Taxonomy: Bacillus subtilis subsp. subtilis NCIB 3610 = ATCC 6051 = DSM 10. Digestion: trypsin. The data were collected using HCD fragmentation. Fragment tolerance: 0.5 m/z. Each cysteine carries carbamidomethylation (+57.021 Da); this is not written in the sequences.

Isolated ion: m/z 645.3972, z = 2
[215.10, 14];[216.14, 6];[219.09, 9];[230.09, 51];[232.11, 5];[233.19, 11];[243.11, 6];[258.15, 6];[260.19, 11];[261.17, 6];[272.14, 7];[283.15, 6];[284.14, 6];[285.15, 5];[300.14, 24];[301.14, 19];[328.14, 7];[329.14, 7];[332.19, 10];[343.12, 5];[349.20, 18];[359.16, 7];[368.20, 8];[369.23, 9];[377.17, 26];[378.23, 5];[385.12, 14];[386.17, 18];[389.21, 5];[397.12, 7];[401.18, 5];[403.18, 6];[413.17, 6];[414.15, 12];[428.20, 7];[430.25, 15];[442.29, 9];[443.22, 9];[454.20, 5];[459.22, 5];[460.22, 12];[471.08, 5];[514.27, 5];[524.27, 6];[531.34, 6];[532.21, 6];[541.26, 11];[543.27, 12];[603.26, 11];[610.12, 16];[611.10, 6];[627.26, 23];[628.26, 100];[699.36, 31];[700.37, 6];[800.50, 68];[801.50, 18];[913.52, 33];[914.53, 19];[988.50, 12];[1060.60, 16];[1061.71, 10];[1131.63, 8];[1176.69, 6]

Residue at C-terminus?
K, that is, lysine.

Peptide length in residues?
The peptide is 13 residues long.

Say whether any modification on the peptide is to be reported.
Modifications to report: none.

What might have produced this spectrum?
SAAFITGVLGILK
ID confidence: 0.99

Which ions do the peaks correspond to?
230.09 -> b(3)+; 243.11 -> y(2)-NH3+; 260.19 -> y(2)+; 349.20 -> a(4)+; 359.16 -> b(4)-H2O+; 377.17 -> b(4)+; 378.23 -> b(4)+ iso1; 413.17 -> y(4)-NH3+; 430.25 -> y(4)+; 543.27 -> y(5)+; 699.36 -> y(7)+; 700.37 -> y(7)+ iso1; 800.50 -> y(8)+; 801.50 -> y(8)+ iso1; 913.52 -> y(9)+; 914.53 -> y(9)+ iso1; 1060.60 -> y(10)+; 1061.71 -> y(10)+ iso1; 1131.63 -> y(11)+

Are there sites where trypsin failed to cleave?
None were missed.

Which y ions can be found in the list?
y2, y4, y5, y7, y8, y9, y10 and y11.